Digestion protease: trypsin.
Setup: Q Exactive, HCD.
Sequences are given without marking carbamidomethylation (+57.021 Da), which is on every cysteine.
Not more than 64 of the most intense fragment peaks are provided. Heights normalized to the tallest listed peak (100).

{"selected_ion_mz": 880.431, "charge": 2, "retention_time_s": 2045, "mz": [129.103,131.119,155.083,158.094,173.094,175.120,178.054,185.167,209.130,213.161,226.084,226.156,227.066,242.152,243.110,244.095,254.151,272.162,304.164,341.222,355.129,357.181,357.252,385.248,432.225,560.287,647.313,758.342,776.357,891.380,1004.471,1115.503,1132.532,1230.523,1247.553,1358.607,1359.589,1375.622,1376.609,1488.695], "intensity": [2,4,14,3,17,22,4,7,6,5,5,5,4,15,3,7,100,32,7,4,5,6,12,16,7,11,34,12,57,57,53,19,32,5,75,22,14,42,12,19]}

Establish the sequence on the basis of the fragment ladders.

The precursor at m/z 880.431 with charge 2+ has a neutral mass of 1758.847 Da.

In the y series, reading runs from the C-terminus and begins at water plus a proton (19.018):
y1 175.120: +156.102 = R
y2 304.164: +129.044 = E
y3 432.225: +128.061 = Q
y4 560.287: +128.062 = Q
y5 647.313: +87.026 = S
y6 776.357: +129.044 = E
y7 891.380: +115.023 = D
y8 1004.471: +113.091 = L/I
y9 1132.532: +128.061 = Q
y10 1247.553: +115.021 = possibly D
y11 1375.622: +128.069 = Q
y12 1488.695: +113.073 = L/I
What is left from the last y ion to MH+: 271.16 = an unassigned stretch

Stepping through the b ions from the N-terminus, beginning from a proton (1.007):
b2 173.094: +172.087 = tentatively A + T, order unknown
b3 272.162: +99.068 = V
b4 385.248: +113.086 = L/I

Putting the steps together: [172.087]VLQ[115.021]QLDESQQER. This is not a full sequence. I and L are not distinguished.

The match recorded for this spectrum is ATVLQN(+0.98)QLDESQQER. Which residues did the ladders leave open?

The gap of 172.087 is AT, calculated 172.085.
The gap of 115.021 is N(+0.98), calculated 115.027.
The peptide's calculated mass is 1758.838 Da.

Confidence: 99%
Annotated peaks:
155.083  b2-H2O
158.094  y1-NH3
173.094  b2
175.120  y1
185.167  VL-CO internal
213.161  VL internal
242.152  LQ internal
244.095  QN(+0.98) internal
254.151  b3-H2O
272.162  b3
304.164  y2
341.222  VLQ internal
357.181  LQN(+0.98) internal
357.252  a4
385.248  b4
432.225  y3
560.287  y4
647.313  y5
758.342  y6-H2O
776.357  y6
891.380  y7
1004.471  y8
1115.503  y9-NH3
1132.532  y9
1230.523  y10-NH3
1247.553  y10
1358.607  y11-NH3
1375.622  y11
1488.695  y12